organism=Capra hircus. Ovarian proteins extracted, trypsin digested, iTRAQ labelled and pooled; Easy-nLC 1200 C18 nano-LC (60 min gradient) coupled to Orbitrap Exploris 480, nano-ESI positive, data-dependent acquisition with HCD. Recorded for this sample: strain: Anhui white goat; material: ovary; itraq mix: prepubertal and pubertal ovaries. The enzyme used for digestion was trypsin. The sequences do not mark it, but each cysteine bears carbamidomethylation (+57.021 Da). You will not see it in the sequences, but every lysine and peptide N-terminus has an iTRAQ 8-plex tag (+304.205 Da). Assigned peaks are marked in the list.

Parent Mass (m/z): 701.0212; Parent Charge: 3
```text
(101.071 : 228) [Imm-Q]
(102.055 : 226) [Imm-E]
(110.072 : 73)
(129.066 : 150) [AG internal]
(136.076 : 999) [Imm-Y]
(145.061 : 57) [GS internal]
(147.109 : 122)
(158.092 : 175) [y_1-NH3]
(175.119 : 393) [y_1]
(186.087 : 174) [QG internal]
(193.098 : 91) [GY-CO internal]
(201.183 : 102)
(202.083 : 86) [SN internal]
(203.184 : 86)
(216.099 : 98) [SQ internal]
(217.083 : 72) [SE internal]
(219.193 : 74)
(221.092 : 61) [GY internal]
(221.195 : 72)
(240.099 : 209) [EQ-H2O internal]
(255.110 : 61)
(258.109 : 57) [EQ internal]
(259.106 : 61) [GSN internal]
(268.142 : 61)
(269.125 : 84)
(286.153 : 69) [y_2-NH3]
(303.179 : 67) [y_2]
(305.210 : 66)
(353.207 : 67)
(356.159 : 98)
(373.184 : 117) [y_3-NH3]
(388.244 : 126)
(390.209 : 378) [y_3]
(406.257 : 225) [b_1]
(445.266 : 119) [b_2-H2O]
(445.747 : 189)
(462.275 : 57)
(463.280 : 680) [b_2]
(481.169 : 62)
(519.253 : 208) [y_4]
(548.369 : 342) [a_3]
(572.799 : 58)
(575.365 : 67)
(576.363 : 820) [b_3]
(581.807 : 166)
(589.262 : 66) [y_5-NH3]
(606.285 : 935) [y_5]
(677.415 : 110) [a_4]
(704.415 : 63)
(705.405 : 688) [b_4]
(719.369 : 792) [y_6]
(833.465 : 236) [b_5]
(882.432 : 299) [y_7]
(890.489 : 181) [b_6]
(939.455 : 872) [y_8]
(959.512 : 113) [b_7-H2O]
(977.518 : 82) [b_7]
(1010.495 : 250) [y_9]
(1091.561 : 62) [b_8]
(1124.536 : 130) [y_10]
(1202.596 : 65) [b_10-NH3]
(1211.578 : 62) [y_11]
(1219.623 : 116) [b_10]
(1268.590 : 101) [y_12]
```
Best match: TGIEQGSNAGYLSESQR
Assignment confidence: high
Formula: C80[13C]7H141N26[15N]O33 | Share of listed intensity explained: 87% | Backbone bonds with an ion: 16 of 16 | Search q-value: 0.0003 | Measured neutral mass: 2100.042 Da